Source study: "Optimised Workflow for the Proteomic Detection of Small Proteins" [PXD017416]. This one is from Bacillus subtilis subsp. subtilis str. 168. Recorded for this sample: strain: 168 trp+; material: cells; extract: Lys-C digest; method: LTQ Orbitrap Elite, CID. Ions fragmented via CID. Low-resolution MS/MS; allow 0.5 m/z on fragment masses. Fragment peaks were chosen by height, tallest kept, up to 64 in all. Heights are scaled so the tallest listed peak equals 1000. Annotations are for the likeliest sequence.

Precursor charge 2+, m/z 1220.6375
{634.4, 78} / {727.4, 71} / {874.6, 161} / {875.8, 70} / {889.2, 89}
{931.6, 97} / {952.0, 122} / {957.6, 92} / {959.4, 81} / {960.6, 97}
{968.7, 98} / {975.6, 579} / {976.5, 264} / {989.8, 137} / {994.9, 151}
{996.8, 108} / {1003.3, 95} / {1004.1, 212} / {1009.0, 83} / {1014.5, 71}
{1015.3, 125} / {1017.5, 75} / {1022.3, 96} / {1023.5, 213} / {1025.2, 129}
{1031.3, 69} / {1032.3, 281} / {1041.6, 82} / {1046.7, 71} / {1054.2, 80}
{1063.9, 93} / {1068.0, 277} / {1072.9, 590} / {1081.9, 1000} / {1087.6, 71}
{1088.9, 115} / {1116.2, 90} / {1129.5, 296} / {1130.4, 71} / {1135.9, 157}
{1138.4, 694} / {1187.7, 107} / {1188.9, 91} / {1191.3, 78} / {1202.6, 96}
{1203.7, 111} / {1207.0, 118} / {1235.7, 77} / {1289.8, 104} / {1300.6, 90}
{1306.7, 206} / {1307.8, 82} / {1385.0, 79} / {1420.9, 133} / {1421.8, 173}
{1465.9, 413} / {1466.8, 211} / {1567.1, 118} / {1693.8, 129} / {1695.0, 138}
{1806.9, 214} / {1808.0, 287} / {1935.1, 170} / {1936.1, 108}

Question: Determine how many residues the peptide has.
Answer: 22 amino acid residues.

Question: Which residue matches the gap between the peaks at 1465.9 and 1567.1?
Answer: The difference is 101.2, which corresponds to threonine (T), residue mass 101.0.

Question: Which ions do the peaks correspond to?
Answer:
ion	m/z
y_6	634.4
b_7	727.4
b_8	874.6
b_9-H2O	957.6
b_9	975.6
b_9 isotope	976.5
b_19^2+	1032.3
b_10 or b_20-H2O^2+	1072.9
b_20^2+	1081.9
y_20^2+	1135.9
b_21^2+	1138.4
b_11	1235.7
b_12-NH3	1289.8
b_12	1306.7
b_12 isotope	1307.8
b_13	1420.9
y_13	1465.9
y_13 isotope	1466.8
y_14	1567.1
b_15	1693.8
b_15 isotope	1695.0
b_16	1806.9
b_16 isotope	1808.0
b_17	1935.1
b_17 isotope	1936.1

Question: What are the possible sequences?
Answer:
- AVIRTGEFTPYANC[+57.0215]ILQAGVLF, probability 0.99

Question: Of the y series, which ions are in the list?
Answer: y6, y13, y14 and y20.

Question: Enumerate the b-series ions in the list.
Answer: b7, b8, b9, b11, b12, b13, b15, b16, b17, b19, b20 and b21.